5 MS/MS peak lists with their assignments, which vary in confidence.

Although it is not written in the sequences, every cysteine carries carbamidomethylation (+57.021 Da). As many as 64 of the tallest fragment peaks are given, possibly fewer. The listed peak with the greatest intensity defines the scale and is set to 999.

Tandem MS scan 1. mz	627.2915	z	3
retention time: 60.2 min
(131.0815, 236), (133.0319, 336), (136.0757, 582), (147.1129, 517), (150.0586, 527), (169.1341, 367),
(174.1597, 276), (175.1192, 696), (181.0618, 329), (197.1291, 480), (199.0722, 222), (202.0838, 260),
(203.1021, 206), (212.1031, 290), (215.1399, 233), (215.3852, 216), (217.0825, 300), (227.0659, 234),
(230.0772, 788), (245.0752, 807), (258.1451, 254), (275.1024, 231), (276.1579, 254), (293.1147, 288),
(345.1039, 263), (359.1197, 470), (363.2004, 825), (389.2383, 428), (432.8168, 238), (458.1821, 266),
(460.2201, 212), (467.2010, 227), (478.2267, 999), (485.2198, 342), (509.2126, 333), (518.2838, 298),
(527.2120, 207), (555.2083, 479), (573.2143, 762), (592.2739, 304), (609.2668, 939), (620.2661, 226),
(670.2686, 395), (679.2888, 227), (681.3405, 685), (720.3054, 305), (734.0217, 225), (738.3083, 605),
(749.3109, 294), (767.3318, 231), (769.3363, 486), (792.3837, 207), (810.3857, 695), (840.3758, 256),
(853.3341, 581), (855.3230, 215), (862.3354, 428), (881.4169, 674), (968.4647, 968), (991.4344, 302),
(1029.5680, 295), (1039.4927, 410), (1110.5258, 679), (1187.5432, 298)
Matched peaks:
- 136.0757: imm(Y)
- 147.1129: y1
- 169.1341: internal PV-CO
- 197.1291: internal PV
- 202.0838: a2
- 217.0825: internal DE-CO
- 227.0659: internal DE-H2O
- 230.0772: b2
- 245.0752: internal DE
- 258.1451: y2-H2O
- 275.1024: internal EY-H2O
- 276.1579: y2
- 293.1147: internal EY
- 359.1197: b3
- 389.2383: y3
- 458.1821: b4
- 518.2838: y4
- 555.2083: b5-H2O
- 573.2143: b5
- 670.2686: b6
- 681.3405: y5
- 769.3363: b7
- 792.3837: y6-H2O
- 810.3857: y6
- 840.3758: b8
- 881.4169: y7
- 968.4647: y8
- 1039.4927: y9
- 1110.5258: y10
Rank 1: NDEVDPVAASAEYELEK selected as M+1
P(correct): 0.99
Theoretical neutral mass: 1877.8531 Da
Residues the ladder does not order: N1-D2

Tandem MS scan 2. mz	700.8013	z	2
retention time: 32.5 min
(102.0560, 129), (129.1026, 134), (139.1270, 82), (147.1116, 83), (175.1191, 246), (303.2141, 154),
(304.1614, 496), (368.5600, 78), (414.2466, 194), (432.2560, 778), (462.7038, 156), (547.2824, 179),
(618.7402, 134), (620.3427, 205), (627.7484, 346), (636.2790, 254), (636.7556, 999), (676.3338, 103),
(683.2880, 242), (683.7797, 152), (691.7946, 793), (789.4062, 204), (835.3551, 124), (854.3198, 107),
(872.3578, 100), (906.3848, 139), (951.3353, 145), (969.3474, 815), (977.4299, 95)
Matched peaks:
- 102.0560: imm(E)
- 129.1026: y1-H2O
- 147.1116: y1
- 303.2141: y2
- 414.2466: y3-H2O
- 432.2560: y3
- 547.2824: y4
- 618.7402: b10-H2O²⁺
- 627.7484: b10²⁺
- 691.7946: precursor-H2O²⁺
- 789.4062: y6
- 854.3198: b7
- 951.3353: b8-H2O
- 969.3474: b8
Rank 1: EMEAELEDERK + a sodium ion in place of a proton (+21.982 Da) (site open)
P(correct): 0.90

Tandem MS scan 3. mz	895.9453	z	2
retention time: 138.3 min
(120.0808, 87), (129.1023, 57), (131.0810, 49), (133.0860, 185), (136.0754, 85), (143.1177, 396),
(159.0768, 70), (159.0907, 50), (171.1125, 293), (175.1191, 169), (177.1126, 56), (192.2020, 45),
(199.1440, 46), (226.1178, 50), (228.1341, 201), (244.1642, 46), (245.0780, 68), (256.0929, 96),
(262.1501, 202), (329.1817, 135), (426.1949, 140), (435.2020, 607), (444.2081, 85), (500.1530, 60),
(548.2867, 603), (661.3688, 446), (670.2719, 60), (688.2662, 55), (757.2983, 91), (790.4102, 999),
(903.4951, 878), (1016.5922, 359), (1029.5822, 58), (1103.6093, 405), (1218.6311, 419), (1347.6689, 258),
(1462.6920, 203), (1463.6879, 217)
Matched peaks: none made
Rank 1: unassigned

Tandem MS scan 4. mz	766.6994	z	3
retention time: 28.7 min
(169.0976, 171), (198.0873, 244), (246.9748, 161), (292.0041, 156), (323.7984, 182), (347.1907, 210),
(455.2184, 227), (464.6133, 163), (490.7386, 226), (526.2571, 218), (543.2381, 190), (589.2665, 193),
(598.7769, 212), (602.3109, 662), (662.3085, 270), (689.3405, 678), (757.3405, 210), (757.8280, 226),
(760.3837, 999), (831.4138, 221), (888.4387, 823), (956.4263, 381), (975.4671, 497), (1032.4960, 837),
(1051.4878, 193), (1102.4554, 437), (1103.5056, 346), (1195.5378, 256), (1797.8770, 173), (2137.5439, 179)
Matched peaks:
- 169.0976: internal AP
- 198.0873: b3-H2O
- 347.1907: y3
- 455.2184: b6
- 589.2665: b13-H2O²⁺
- 602.3109: y6
- 662.3085: b15²⁺
- 689.3405: y7
- 760.3837: y8
- 831.4138: y9
- 888.4387: y10
- 956.4263: b10
- 975.4671: y11
- 1032.4960: y12
- 1195.5378: b13
Rank 1: GSAPAADKEEPAAAGSGAASPSAAEK
P(correct): 0.90
Theoretical neutral mass: 2297.0771 Da
Residues the ladder does not order: G1-A6, D7-E10, P11-A13, P21-A23, A24-K26

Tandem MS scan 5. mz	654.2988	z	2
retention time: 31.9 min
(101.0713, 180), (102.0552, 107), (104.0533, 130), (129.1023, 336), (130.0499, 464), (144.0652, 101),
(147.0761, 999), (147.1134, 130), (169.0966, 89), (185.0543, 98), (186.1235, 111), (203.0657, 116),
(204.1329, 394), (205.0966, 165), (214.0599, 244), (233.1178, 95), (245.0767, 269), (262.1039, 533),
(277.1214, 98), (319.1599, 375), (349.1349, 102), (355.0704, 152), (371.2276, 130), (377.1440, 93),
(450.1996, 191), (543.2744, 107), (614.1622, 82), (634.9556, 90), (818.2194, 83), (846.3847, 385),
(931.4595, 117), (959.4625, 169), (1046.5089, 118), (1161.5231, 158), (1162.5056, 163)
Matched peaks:
- 101.0713: imm(Q)
- 102.0552: imm(E)
- 130.0499: y1-NH3
- 147.0761: y1
- 185.0543: internal DS-H2O
- 203.0657: internal DS
- 245.0767: y2-NH3
- 262.1039: y2
- 349.1349: y3
- 371.2276: b3
- 543.2744: b5
- 846.3847: b8
- 959.4625: b9
- 1046.5089: b10
- 1161.5231: b11
Rank 1: KLEGDSTDLSDQ
P(correct): 0.99
Theoretical neutral mass: 1306.5889 Da
Residues the ladder does not order: K1-E3, G4-D5, S6-D8

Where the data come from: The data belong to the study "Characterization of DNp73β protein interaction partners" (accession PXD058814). In terms of species, the sample is from Homo sapiens. Digestion protease: trypsin. Mass spectrometer: Q Exactive HF. Fragmentation method: HCD.